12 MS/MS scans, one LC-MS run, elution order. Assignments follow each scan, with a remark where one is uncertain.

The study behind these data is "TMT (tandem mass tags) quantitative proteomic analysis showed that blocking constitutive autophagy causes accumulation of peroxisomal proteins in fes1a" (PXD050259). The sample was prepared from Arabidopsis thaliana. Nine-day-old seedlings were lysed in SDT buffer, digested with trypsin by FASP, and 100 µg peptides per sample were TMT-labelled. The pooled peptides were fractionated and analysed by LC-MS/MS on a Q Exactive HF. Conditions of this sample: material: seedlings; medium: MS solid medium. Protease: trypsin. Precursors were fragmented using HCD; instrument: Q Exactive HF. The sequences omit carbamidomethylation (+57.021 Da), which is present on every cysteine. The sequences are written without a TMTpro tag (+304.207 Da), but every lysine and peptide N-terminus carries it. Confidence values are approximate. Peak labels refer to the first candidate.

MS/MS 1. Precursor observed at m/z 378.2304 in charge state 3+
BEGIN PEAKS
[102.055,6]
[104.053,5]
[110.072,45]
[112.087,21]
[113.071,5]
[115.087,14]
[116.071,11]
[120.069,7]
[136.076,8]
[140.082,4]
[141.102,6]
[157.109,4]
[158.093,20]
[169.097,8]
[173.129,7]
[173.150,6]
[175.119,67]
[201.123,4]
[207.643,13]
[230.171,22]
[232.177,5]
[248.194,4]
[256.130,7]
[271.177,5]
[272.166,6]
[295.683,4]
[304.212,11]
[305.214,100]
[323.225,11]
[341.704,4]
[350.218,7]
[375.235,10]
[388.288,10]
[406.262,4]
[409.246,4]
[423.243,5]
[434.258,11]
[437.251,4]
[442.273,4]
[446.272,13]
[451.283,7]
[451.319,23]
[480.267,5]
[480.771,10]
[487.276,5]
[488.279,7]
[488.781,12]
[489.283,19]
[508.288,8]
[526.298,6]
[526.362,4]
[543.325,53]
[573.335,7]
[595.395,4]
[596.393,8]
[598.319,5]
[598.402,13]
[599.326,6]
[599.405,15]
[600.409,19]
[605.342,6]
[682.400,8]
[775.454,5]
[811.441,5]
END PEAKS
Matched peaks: {"102.055": "imm(E)", "112.087": "imm(R-NH3)", "157.109": "y1-H2O", "158.093": "y1-NH3", "175.119": "y1", "256.130": "int(PAS)", "271.177": "y2-NH3", "272.166": "y5^2+", "295.683": "b2^2+", "305.214": "tag ion", "341.704": "y6-NH3^2+", "350.218": "y6^2+", "375.235": "y3", "406.262": "a1", "423.243": "b5^2+", "434.258": "b1", "446.272": "y4", "526.298": "y5-NH3", "543.325": "y5", "573.335": "b2-NH3", "682.400": "y6-NH3"}
Proposed peptides: {"ERPASLR": 0.99}
Formula: C42[13C]7H86N14[15N]2O14
Precursor mass error: +0.8 ppm
Cleavages seen: 6 of 6
Measured neutral mass: 1131.669 Da

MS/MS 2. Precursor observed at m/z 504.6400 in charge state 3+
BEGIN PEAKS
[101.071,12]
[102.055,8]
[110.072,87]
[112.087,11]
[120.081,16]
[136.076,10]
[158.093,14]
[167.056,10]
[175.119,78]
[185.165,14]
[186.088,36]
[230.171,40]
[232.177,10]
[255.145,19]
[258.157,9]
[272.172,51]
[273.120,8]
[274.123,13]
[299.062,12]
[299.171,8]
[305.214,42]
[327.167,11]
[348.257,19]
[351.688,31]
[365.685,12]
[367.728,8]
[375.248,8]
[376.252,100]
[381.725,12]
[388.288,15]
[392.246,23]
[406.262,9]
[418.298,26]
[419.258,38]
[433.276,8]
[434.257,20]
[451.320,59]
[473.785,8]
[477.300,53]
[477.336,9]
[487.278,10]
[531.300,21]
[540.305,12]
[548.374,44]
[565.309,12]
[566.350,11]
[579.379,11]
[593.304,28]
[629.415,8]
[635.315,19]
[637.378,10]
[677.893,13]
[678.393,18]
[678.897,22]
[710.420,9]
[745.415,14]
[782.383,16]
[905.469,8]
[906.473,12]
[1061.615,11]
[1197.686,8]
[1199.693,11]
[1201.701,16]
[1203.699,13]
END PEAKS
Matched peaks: {"102.055": "imm(E)", "112.087": "imm(R-NH3)", "305.214": "tag ion", "381.725": "b4^2+", "451.320": "y1", "473.785": "b6^2+", "531.300": "b7^2+", "566.350": "y2", "637.378": "y3", "745.415": "b4-NH3"}
Proposed peptides: {"RATELADK": 0.90}
Formula: C53[13C]14H116N14[15N]4O20
Precursor mass error: +1.1 ppm
Cleavages seen: 4 of 7
Measured neutral mass: 1510.898 Da

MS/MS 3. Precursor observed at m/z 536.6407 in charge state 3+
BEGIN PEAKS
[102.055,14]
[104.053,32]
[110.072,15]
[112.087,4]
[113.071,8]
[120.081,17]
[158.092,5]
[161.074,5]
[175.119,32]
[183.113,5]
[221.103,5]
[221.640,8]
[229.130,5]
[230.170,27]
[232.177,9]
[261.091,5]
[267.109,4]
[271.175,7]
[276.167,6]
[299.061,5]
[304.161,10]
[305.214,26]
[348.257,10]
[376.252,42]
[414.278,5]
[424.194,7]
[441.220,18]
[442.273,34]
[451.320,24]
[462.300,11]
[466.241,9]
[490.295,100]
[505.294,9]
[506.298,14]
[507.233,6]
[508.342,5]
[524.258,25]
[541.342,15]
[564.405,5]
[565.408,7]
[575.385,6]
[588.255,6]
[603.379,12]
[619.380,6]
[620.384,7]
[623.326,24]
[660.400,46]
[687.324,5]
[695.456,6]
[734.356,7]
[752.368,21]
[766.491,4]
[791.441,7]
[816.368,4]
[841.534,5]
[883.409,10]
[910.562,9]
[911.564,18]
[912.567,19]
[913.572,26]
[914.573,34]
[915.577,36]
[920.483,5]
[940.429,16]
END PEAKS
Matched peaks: {"102.055": "imm(E)", "104.053": "imm(M)", "110.072": "imm(H)", "221.640": "b1^2+", "271.175": "b2^2+", "305.214": "tag ion", "414.278": "a1", "442.273": "b1", "451.320": "y1", "541.342": "b2"}
Proposed peptides: {"HVIMEGGEK": 0.75}
Measured neutral mass: 1606.900 Da

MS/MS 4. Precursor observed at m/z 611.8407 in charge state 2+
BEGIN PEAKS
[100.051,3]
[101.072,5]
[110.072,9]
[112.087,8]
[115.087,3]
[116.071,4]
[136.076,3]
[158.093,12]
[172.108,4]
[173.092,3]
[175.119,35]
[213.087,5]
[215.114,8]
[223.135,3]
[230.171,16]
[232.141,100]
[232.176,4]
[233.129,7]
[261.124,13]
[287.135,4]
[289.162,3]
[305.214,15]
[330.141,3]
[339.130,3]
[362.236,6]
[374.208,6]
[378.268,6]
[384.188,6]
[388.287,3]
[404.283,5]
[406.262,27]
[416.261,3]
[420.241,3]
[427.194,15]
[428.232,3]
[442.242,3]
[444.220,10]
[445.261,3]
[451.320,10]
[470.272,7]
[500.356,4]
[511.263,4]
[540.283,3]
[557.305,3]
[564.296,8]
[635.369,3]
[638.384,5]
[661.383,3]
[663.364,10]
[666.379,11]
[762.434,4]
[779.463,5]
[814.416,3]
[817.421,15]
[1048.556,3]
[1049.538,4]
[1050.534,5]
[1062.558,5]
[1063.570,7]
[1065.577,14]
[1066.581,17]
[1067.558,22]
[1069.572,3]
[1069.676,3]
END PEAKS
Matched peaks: {"112.087": "imm(R-NH3)", "136.076": "imm(Y)", "158.093": "y1-NH3", "175.119": "y1", "213.087": "int(PD)", "215.114": "y2-NH3", "232.141": "y2", "233.129": "int(PY-CO)", "261.124": "int(PY)", "305.214": "tag ion", "330.141": "y3-NH3", "374.208": "int(PYL)", "378.268": "a1", "406.262": "b1", "427.194": "y4-NH3", "444.220": "y4", "540.283": "y5-NH3", "557.305": "y5", "638.384": "a3", "666.379": "b3", "779.463": "b4", "817.421": "y7", "1048.556": "b7"}
Proposed peptides: {"TPYLPDGR": 0.98}
Formula: C49[13C]7H88N12[15N]2O16
Precursor mass error: -0.8 ppm
Cleavages seen: 5 of 7
Measured neutral mass: 1221.667 Da
Apparently also in the isolation window: DGSVVQLTAVDNRR (3+, m/z 612.01): y3 445.261, b3 564.296, b4 663.364, b5 762.434

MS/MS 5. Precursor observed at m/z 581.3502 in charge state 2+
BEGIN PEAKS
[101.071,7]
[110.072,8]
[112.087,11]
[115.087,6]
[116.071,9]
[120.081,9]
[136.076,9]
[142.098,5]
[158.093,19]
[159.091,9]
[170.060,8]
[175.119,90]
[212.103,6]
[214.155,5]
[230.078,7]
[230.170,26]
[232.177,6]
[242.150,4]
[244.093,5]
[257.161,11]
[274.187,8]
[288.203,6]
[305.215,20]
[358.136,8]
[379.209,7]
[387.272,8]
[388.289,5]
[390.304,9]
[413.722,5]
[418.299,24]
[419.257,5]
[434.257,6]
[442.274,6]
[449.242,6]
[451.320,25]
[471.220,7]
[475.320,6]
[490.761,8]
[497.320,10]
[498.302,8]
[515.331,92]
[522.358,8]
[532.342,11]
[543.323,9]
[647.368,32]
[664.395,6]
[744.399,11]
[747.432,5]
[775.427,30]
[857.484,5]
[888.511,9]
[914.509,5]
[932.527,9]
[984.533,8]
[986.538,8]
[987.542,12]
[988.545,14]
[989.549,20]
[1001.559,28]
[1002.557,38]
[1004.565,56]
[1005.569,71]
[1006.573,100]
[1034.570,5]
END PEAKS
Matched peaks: {"101.071": "imm(Q)", "112.087": "imm(R-NH3)", "158.093": "y1-NH3", "175.119": "y1", "230.078": "int(GGD)", "257.161": "y2-NH3", "274.187": "y2", "305.215": "tag ion", "358.136": "int(GGDQ)", "387.272": "y3", "390.304": "a1", "418.299": "b1", "475.320": "b2", "497.320": "y4-H2O", "498.302": "y4-NH3", "515.331": "y4", "532.342": "b3", "647.368": "b4", "744.399": "y7", "747.432": "a5", "775.427": "b5", "888.511": "b6"}
Proposed peptides: {"LGGDQLVR": 0.99}
Formula: C44[13C]7H89N13[15N]2O15
Precursor mass error: +1.8 ppm
Cleavages seen: 7 of 7
Measured neutral mass: 1160.686 Da

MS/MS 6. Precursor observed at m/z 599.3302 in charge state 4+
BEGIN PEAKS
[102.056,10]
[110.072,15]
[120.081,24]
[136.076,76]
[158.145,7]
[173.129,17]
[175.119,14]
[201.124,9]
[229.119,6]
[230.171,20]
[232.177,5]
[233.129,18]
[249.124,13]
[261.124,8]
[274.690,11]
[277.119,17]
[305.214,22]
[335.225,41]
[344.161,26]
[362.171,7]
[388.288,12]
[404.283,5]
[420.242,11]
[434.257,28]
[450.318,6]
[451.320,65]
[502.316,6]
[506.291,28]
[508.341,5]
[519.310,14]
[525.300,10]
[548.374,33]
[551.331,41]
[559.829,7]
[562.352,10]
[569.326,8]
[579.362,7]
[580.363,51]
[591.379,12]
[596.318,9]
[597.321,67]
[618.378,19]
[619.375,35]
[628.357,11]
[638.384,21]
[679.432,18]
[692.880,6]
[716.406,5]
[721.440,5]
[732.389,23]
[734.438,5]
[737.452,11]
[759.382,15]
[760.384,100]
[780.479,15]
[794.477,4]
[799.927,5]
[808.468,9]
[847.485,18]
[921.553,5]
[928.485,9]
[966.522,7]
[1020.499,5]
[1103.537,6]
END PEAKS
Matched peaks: {"102.056": "imm(E)", "110.072": "imm(H)", "175.119": "y1", "305.214": "tag ion", "506.291": "b3", "525.300": "y6-H2O^2+", "591.379": "a4", "619.375": "b4", "847.485": "b6"}
Proposed peptides: {"SGGLLDVEHDM(+15.99)EALKR": 0.65, "VAYQGVRGAYSESAAEK": 0.05}
More than one sequence is compatible with the scan.
Measured neutral mass: 2393.292 Da

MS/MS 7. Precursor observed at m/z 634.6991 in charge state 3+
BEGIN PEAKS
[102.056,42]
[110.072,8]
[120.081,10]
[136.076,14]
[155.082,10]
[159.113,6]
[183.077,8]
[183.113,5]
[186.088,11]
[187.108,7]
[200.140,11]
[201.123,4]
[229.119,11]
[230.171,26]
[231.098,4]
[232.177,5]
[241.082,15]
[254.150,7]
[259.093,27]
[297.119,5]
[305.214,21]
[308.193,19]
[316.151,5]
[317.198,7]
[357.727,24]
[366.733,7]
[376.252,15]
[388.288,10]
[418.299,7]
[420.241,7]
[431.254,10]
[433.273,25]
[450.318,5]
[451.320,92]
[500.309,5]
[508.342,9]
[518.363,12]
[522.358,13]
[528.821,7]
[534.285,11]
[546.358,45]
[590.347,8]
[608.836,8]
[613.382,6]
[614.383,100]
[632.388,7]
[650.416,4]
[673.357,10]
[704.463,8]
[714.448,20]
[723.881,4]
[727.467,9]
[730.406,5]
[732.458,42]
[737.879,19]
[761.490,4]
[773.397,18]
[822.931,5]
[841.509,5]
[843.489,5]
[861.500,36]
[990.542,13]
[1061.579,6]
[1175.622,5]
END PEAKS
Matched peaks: {"102.056": "imm(E)", "136.076": "imm(Y)", "159.113": "int(SV-CO)", "183.113": "int(IS-H2O)", "186.088": "int(AN)", "187.108": "int(SV)", "201.123": "int(IS)", "229.119": "int(VE)", "231.098": "int(EE-CO)", "241.082": "int(EE-H2O)", "259.093": "int(EE)", "305.214": "tag ion", "316.151": "int(SVE)", "376.252": "b1", "433.273": "b2", "451.320": "y1", "518.363": "a3", "546.358": "b3", "614.383": "y2", "704.463": "a5", "714.448": "b5-H2O", "727.467": "y3", "732.458": "b5", "841.509": "y4", "843.489": "b6-H2O", "861.500": "b6", "990.542": "b7", "1061.579": "b8", "1175.622": "b9"}
Proposed peptides: {"AGISVEEANIYK": 0.99}
Formula: C73[13C]14H142N16[15N]4O26
Precursor mass error: -0.0 ppm
Cleavages seen: 10 of 11
Measured neutral mass: 1901.075 Da

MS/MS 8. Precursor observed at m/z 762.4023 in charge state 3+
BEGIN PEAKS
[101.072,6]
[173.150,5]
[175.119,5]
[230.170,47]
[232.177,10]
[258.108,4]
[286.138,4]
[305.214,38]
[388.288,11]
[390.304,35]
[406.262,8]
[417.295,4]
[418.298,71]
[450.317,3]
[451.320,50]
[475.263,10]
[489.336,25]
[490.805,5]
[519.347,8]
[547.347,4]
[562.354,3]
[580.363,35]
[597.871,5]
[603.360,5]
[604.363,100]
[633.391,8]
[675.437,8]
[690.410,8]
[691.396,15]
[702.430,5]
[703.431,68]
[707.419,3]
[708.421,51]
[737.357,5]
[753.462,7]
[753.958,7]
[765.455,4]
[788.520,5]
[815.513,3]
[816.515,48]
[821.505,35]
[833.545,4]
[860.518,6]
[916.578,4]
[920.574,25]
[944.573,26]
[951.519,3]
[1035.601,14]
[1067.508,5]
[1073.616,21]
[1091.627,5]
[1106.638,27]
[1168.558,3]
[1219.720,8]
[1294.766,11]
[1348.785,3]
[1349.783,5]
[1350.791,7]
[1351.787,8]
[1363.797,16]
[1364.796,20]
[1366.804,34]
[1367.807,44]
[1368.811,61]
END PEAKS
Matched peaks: {"101.072": "imm(Q)", "175.119": "y1", "305.214": "tag ion", "406.262": "b1", "475.263": "y4", "519.347": "b2", "633.391": "b3", "737.357": "y6", "860.518": "b5", "1067.508": "y10", "1168.558": "y11"}
Proposed peptides: {"TINQVQETGSSVFDATQR": 0.90}
Formula: C90[13C]7H158N26[15N]2O35
Precursor mass error: +10.1 ppm
Cleavages seen: 9 of 17
Measured neutral mass: 2284.185 Da
Apparently also in the isolation window: IADVIQEK (2+, m/z 762.47): y1 451.320, b2 489.336, y2 580.363, b3 604.363, b4 703.431, y3 708.421, b5 816.515, y4 821.505, y5 920.574, b6 944.573, y6 1035.601, b7 1073.616, y7 1106.638

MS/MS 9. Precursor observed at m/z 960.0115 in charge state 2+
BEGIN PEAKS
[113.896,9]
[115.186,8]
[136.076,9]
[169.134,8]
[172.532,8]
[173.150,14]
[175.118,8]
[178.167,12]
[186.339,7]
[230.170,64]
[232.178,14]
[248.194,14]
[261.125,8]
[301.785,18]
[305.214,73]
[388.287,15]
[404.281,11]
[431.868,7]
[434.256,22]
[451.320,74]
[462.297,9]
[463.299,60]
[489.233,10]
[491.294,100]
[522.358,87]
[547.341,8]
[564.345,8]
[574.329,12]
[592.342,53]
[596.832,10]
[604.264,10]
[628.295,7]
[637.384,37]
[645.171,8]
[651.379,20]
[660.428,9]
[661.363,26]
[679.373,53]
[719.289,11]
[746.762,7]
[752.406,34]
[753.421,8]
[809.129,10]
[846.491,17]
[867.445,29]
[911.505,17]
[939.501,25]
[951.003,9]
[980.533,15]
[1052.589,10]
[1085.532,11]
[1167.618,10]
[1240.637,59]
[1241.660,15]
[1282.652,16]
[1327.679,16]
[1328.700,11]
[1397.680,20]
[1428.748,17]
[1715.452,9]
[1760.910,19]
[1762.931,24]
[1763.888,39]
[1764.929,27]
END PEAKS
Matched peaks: {"136.076": "imm(Y)", "261.125": "int(PY)", "305.214": "tag ion", "451.320": "y1", "463.299": "a1", "489.233": "int(PYLD)", "491.294": "b1", "522.358": "y2", "564.345": "a2", "574.329": "b2-H2O", "592.342": "b2", "604.264": "int(PYLDD)", "637.384": "y3", "651.379": "a3", "661.363": "b3-H2O", "679.373": "b3", "719.289": "int(PYLDDD)", "752.406": "y4", "867.445": "y5", "911.505": "a5", "939.501": "b5", "951.003": "prec-H2O^2+", "980.533": "y6", "1052.589": "b6", "1167.618": "b7", "1240.637": "y8", "1282.652": "b8", "1327.679": "y9", "1397.680": "b9"}
Proposed peptides: {"WTSPYLDDDAK": 0.99}
Formula: C75[13C]14H133N15[15N]4O27
Precursor mass error: +6.0 ppm
Cleavages seen: 9 of 10
Protein's organism: Arabidopsis thaliana
Measured neutral mass: 1918.008 Da

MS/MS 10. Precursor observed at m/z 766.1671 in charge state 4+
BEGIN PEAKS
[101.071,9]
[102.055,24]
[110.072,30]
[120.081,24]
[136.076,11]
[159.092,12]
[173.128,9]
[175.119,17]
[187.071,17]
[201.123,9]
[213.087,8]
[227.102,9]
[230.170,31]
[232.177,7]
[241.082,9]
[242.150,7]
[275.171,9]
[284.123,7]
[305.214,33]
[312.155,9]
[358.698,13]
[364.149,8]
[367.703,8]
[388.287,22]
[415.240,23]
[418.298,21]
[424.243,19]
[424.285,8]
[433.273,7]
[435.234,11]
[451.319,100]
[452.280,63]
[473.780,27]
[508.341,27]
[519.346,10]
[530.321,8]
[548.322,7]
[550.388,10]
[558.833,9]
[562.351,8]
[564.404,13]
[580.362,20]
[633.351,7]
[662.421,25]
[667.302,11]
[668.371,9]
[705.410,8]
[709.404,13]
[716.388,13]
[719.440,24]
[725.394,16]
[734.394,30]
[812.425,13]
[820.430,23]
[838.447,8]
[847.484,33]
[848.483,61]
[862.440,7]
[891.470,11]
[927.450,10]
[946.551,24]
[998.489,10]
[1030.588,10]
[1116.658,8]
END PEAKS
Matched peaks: {"101.071": "imm(Q)", "102.055": "imm(E)", "120.081": "imm(F)", "305.214": "tag ion", "424.285": "a1", "451.319": "y1", "452.280": "b1", "562.351": "y2-H2O", "580.362": "y2", "662.421": "b3", "709.404": "y3", "719.440": "b4", "820.430": "y4-H2O", "838.447": "y4", "848.483": "b5", "1030.588": "b7-H2O"}
Proposed peptides: {"FPLGEISLQEKDEEEEEK": 0.90}
Formula: C117[13C]21H220N24[15N]6O46
Precursor mass error: +2.2 ppm
Cleavages seen: 8 of 17
Protein's organism: Arabidopsis thaliana
Measured neutral mass: 3060.639 Da
Apparently also in the isolation window: ITADDAPGETWHMVFSHQGEIPYR (4+, m/z 766.12): y1 175.119, y3 435.234, b2 519.346, y4 548.322, b4 705.410, y7 862.440, b6 891.470

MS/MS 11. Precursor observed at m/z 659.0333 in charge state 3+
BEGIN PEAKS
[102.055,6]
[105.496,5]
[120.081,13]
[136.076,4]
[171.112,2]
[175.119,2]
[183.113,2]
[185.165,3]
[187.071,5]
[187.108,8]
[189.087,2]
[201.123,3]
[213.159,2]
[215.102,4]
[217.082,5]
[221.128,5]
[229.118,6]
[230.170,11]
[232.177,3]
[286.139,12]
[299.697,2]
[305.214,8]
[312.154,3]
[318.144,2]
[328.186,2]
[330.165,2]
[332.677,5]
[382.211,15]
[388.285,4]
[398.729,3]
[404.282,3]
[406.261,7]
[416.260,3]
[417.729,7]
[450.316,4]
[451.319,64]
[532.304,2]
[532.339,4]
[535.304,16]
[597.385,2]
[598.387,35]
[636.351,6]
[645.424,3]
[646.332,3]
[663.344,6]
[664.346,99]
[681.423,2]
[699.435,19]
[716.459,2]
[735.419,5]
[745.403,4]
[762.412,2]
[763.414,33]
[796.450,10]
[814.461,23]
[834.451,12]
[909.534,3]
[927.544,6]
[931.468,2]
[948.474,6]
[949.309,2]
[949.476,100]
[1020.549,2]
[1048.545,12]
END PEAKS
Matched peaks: {"102.055": "imm(E)", "120.081": "imm(F)", "171.112": "int(VA)", "185.165": "int(VL-CO)", "187.071": "int(AD)", "187.108": "int(DV-CO)", "189.087": "int(DT-CO)", "201.123": "int(EV-CO)", "213.159": "int(VL)", "215.102": "int(DV)", "217.082": "int(DT)", "229.118": "int(EV)", "286.139": "int(VAD)", "299.697": "y2^2+", "305.214": "tag ion", "312.154": "int(LDT-H2O)", "328.186": "int(DVL)", "330.165": "int(LDT)", "398.729": "y4-H2O^2+", "406.261": "b1", "451.319": "y1", "535.304": "b2", "598.387": "y2", "636.351": "a3", "646.332": "b3-H2O", "664.346": "b3", "681.423": "y3-H2O", "699.435": "y3", "735.419": "a4", "745.403": "b4-H2O", "763.414": "b4", "796.450": "y4-H2O", "814.461": "y4", "834.451": "b5", "909.534": "y5-H2O", "927.544": "y5", "931.468": "b6-H2O", "949.476": "b6", "1020.549": "a7", "1048.545": "b7"}
Proposed peptides: {"TEEVADVLDTFK": 0.99}
Formula: C76[13C]14H145N15[15N]4O29
Precursor mass error: -1.3 ppm
Cleavages seen: 11 of 11
Measured neutral mass: 1974.078 Da

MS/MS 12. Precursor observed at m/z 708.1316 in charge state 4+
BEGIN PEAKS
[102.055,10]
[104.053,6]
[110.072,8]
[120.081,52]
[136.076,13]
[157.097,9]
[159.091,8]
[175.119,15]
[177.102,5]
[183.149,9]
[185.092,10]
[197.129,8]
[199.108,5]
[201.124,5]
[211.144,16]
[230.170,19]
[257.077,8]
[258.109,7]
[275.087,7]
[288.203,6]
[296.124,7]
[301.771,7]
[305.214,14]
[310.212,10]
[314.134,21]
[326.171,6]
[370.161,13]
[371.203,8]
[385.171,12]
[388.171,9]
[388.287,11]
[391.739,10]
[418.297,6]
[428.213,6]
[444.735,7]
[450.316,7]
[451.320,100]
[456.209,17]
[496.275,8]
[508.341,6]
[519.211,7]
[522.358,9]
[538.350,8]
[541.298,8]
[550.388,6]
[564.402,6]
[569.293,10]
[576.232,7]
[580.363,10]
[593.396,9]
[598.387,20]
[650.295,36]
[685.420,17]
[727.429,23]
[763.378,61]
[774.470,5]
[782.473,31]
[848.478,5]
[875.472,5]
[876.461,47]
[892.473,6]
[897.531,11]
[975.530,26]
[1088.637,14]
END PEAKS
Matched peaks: {"102.055": "imm(E)", "120.081": "imm(F)", "157.097": "int(PS-CO)", "183.149": "int(LP-CO)", "185.092": "int(PS)", "199.108": "int(PT)", "211.144": "int(LP)", "258.109": "int(DAA)", "296.124": "int(PTD-H2O)", "305.214": "tag ion", "310.212": "int(VLP)", "314.134": "int(PTD)", "385.171": "int(PTDA)", "391.739": "y4^2+", "451.320": "y1", "456.209": "int(PTDAA)", "569.293": "int(PTDAAL)", "598.387": "y2", "650.295": "b3", "685.420": "y3", "763.378": "b4", "782.473": "y4", "876.461": "b5", "975.530": "b6"}
Proposed peptides: {"DDDLLVLPTDAALFEDPSFK": 0.90}
Formula: C117[13C]14H203N23[15N]4O41
Precursor mass error: -0.3 ppm
Cleavages seen: 8 of 19
Measured neutral mass: 2828.497 Da